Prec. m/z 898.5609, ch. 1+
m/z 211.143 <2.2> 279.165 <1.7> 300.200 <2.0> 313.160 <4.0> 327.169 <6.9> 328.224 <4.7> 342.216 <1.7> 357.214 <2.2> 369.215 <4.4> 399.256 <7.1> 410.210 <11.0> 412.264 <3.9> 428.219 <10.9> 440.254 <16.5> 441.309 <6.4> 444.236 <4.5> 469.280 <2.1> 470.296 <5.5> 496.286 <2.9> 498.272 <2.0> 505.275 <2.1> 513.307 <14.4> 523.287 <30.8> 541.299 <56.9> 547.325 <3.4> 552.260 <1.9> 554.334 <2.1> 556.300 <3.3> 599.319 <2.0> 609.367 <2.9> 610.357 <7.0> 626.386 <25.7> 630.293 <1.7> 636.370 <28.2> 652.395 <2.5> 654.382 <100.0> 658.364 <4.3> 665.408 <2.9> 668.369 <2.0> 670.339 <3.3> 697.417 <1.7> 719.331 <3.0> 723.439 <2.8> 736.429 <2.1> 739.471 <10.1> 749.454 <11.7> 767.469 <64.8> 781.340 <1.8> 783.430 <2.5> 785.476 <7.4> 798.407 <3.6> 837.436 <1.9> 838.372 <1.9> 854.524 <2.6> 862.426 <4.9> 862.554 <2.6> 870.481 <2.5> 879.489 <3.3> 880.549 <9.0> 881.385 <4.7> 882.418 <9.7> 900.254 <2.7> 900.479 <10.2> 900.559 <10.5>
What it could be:
- IPSAATLII [high, 95%]
- LENAILLI [very low, 5%]
Calculated monoisotopic mass: 897.5535 Da; Precursor error: +0.1 ppm; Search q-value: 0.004; Source protein: Calsyntenin-3 (CLSTN3, Q9BQT9); Species: Homo sapiens; Neutral mass: 897.554 Da; Stretches of unproven order: S3-A4
Peak identities (first sequence): 211.143: b2+ | 327.169: int PSAA | 328.224: int TLI | 357.214: int AATL | 369.215: b4+ | 399.256: int ATLI | 428.219: int PSAAT | 440.254: b5+ | 441.309: y4-H2O+ | 513.307: a6+ | 523.287: b6-H2O+ | 541.299: b6+ | 626.386: a7+ | 636.370: b7-H2O+ | 654.382: b7+ | 739.471: a8+ | 749.454: b8-H2O+ | 767.469: b8+ | 785.476: y8+ | 880.549: prec-H2O+

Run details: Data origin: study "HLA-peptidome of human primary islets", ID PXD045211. Derived from Homo sapiens. Experimental condition: material: pancreatic islets; clinical group: non-diabetic donor; treatment: none (untreated); extract: HLA class I-bound peptides (W6/32 immunoprecipitation). The peptides under study were measured in the absence of a protease digestion step. The mass spectrometer was timsTOF SCP.